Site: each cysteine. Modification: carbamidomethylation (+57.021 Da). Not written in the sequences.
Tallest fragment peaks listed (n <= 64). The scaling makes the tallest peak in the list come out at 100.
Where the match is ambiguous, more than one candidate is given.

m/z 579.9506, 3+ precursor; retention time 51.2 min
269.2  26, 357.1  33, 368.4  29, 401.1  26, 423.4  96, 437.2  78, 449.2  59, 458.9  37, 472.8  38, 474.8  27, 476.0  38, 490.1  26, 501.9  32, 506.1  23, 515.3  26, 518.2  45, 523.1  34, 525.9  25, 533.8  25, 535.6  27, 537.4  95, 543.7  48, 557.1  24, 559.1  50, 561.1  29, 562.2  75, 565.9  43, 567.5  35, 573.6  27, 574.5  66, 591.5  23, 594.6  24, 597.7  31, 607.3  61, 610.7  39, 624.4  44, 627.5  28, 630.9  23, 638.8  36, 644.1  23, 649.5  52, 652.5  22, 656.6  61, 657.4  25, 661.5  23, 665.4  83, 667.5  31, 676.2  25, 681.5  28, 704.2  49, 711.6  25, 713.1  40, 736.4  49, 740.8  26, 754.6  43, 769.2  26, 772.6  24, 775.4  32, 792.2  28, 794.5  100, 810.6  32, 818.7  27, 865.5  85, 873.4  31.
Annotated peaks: 518.2 y4, 665.4 y5, 794.5 y6, 865.5 y7, 501.9 y8^2, 775.4 y12^2, 607.3 b5, 736.4 b6, 873.4 b7, 437.2 b7^2, 472.8 b8^2, 537.4 b9^2, 610.7 b10^2, 667.5 b11^2
Top hit: TSFRDEHAEFLVMR
How sure: very high
Other candidates: -
PTMs: none
Chemical formula: C76H116N22O23S
Calculated mass: 1736.8304 Da
Error: -0.3 ppm
Bonds covered: 8 of 13
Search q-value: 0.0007
Protein: exo-alpha-sialidase (LOC110078166, A0ABM5FVW9)
Position in protein: 64-77
Neutral mass: 1736.830 Da

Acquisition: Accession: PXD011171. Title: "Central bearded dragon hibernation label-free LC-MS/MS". Sample from Pogona vitticeps. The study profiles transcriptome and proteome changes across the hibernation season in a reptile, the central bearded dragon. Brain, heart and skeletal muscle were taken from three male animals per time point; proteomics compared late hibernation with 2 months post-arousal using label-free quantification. Protease used: trypsin. The instrument in this experiment was Orbitrap Fusion Lumos. The fragment scans are low resolution (about ±0.5 m/z).